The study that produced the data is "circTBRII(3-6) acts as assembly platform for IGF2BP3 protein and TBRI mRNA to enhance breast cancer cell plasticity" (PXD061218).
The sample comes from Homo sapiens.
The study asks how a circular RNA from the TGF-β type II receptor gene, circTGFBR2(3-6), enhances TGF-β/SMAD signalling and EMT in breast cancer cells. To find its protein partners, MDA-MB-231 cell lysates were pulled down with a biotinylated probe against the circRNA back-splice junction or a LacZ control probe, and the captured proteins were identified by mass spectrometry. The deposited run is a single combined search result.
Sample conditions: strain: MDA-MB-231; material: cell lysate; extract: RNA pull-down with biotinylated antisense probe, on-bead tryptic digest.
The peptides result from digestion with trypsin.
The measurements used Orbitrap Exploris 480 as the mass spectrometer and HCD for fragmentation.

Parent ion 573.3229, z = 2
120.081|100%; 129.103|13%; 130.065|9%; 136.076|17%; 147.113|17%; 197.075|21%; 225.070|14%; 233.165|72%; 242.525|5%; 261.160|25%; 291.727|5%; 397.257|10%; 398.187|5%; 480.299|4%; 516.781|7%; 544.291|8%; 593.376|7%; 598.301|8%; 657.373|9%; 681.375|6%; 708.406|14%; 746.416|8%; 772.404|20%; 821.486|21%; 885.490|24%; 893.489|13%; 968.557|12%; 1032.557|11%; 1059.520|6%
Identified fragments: y1 (147.113) | y3 (397.257) | y4 (544.291) | y5 (657.373) | y6 (772.404) | y7 (885.490) | y8 (1032.557) | y8^2+ (516.781) | b2 (261.160) | y1-H2O (129.103) | y5-CH4SO (593.376) | y6-CH4SO (708.406) | y7-CH4SO (821.486) | y8-CH4SO (968.557) | a2 (233.165) | int. LM[Oxidation]H (398.187) | Imm-F (120.081)
Peptide candidates:
- IFLDLM[Oxidation]HLK (prob. 0.99)
Mods: oxidation on M6
Monoisotopic mass: 1144.6315 Da
Precursor error: -0.2 ppm
Share of listed intensity explained: 76%
Bonds covered: 7 of 8
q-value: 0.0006
Species: Homo sapiens
Specificity: one end was not made by the enzyme
Order not fixed by the main ion series: H7-L8